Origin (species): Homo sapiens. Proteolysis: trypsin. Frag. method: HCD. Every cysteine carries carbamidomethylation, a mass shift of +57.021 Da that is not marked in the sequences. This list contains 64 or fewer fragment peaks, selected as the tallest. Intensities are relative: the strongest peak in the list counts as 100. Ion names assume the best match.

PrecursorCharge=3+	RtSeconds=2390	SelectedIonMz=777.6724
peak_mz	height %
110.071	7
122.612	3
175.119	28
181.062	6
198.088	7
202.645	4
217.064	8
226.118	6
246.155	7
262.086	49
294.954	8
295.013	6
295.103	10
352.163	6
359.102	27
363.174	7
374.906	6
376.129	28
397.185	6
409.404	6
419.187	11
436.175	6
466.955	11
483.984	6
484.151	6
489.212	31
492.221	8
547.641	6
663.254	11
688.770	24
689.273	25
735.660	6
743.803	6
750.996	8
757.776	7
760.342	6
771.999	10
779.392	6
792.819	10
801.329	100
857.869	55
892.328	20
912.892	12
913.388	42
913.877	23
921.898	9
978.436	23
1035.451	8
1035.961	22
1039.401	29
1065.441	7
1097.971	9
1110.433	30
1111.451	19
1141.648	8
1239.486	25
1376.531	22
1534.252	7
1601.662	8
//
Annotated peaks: 175.119 -> y(1) +R; 419.187 -> y(3) +ED; 663.254 -> y(5) +ED; 892.328 -> y(7) +ND; 1039.401 -> y(8) +F; 1110.433 -> y(9) +A; 1239.486 -> y(10) +E; 1376.531 -> y(11) +H; 688.770 -> y(11)²⁺; 1601.662 -> y(13) +PQ; 801.329 -> y(13)²⁺; 857.869 -> y(14)²⁺ +L; 921.898 -> y(15)²⁺ +Q; 978.436 -> y(16)²⁺ +L; 1035.451 -> y(17)²⁺ +N; 262.086 -> b(2) +M(ox)N; 376.129 -> b(3) +N; 489.212 -> b(4) +L; 743.803 -> y(12)-H2O²⁺; 792.819 -> y(13)-NH3²⁺; 912.892 -> y(15)-H2O²⁺; 913.388 -> y(15)-NH3²⁺; 198.088 -> b(2)-CH4SO; 359.102 -> b(3)-NH3; 771.999 -> p-NH3³⁺; 226.118 -> int PQ; 492.221 -> int PQHE; 110.071 -> Imm-H; 689.273 -> y(11)²⁺ isotope
Likeliest peptide: M(ox)NNLQLPQHEAFNDEDEDR
Confidence in the match: 99%
Could also be: none
Modifications: oxidation on M1
Precursor mass error: +3.6 ppm
Backbone bonds with an ion: 13 of 18
Protein match: Nuclear protein MDM1 (MDM1, Q8TC05)
Position in protein: 663-681